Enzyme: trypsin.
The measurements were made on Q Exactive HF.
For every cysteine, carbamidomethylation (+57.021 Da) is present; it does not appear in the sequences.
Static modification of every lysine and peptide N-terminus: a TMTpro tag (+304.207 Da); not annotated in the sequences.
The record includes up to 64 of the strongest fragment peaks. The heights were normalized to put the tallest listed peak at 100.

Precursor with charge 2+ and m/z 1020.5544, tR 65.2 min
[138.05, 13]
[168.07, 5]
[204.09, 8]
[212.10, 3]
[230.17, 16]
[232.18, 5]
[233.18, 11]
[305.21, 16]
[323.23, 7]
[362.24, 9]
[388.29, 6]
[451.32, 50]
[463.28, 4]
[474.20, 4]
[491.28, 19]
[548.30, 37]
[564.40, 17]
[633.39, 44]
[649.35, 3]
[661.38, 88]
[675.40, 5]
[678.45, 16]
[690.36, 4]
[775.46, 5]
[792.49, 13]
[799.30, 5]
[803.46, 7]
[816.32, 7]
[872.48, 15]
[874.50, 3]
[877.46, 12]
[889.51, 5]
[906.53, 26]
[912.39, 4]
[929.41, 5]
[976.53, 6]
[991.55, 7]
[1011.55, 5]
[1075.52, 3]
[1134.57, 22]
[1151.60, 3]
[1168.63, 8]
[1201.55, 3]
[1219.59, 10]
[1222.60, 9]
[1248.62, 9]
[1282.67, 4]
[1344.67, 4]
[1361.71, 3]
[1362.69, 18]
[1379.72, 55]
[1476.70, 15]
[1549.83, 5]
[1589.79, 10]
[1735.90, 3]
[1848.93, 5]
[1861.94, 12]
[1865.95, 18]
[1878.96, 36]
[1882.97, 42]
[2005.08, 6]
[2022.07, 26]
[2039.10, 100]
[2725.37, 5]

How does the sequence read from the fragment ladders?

The neutral mass is 2039.094 Da for the 2+ precursor at m/z 1020.5544.

Beginning at water plus a proton (19.018), read the y ions from the C-terminus:
y1 451.32: +432.30 = K(+304.21)
y2 564.40: +113.08 = L/I
y3 678.45: +114.05 = N
y4 792.49: +114.04 = N
y5 906.53: +114.04 = N
y7 1168.63: +262.10 = perhaps D + F, or M + M (order unknown)
y8 1282.67: +114.04 = N
y9 1379.72: +97.05 = P
y11 1549.83: +170.11 = perhaps A + V, or G + L/I (order unknown)
Final y -> MH+: 490.27 = perhaps W, or A + D, or E + G, after taking off the terminal +304.21 (order unknown)

b-ion ladder, read starting at the N-terminus, from a single proton (1.007):
b1 362.24: +361.23 = G with the terminal +304.21
b2 491.28: +129.04 = E
b3 548.30: +57.02 = G
b4 661.38: +113.08 = L/I
b6 872.48: +211.10 = perhaps N + P (order unknown)
b8 1134.57: +262.09 = perhaps D + F, or M + M (order unknown)
b9 1248.62: +114.05 = N
b11 1476.70: +228.08 = perhaps M + P, or N + N (order unknown)
b12 1589.79: +113.09 = L/I
From the last b ion to the whole peptide (MH+ - H2O): 432.30 = K(+304.21)

These steps get as far as GEGLPN<262.09>NNNLK, leaving the gaps open. I and L are not distinguished.

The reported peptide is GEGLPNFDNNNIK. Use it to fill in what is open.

The gap of 262.09 is FD, calculated 262.095.
Whole peptide: calculated 2039.093 Da, measured 2039.094.

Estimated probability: 0.99
Ion assignments:
m/z 661.38: b4
m/z 1379.72: y9
m/z 451.32: y1
m/z 633.39: a4
m/z 548.30: b3
m/z 906.53: y5
m/z 1134.57: b8
m/z 491.28: b2
m/z 1362.69: y9-NH3
m/z 564.40: y2
m/z 305.21: tag ion
m/z 678.45: y3
m/z 1476.70: b11
m/z 872.48: b6
m/z 792.49: y4
m/z 1589.79: b12
m/z 1248.62: b9
m/z 362.24: b1
m/z 1168.63: y7
m/z 1011.55: p-H2O 2+
m/z 1549.83: y11
m/z 775.46: y4-NH3
m/z 889.51: y5-NH3
m/z 463.28: a2
m/z 1282.67: y8
m/z 474.20: internal-PNFD
m/z 690.36: y9 2+
m/z 1151.60: y7-NH3
m/z 1361.71: y9-H2O
m/z 212.10: internal-PN